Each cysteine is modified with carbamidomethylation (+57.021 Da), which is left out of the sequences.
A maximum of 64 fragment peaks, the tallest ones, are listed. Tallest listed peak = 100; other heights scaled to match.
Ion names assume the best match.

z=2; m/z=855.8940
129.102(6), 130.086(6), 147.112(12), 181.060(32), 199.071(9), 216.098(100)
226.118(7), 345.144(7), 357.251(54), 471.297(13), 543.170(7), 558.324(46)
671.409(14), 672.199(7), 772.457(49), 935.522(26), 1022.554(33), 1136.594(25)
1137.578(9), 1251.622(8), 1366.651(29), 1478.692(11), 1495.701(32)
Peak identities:
ion	m/z
y_1	147.112
y_3	357.251
y_4	471.297
y_5	558.324
y_6	671.409
y_7	772.457
y_8	935.522
y_9	1022.554
y_10	1136.594
y_11	1251.622
y_12	1366.651
y_13	1495.701
b_2	216.098
b_3	345.144
y_1-H2O	129.102
y_1-NH3	130.086
b_2-NH3	199.071
Best candidate: SQEDDNSYTISNPLK - high
Share of listed intensity explained: 87%
From protein: Pollen Ole e 1 allergen and extensin family protein (LOC101253793, A0A3Q7H2R4)
Protein positions: 105-119
Protein's organism: Solanum lycopersicum
Observed mass: 1709.773 Da
Order not fixed by the main ion series: S1-Q2, P13-L14

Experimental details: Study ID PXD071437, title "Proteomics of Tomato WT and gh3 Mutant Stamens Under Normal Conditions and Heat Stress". Species sampled: Solanum lycopersicum. Peptides were generated by digestion with trypsin. Instrument: Q Exactive.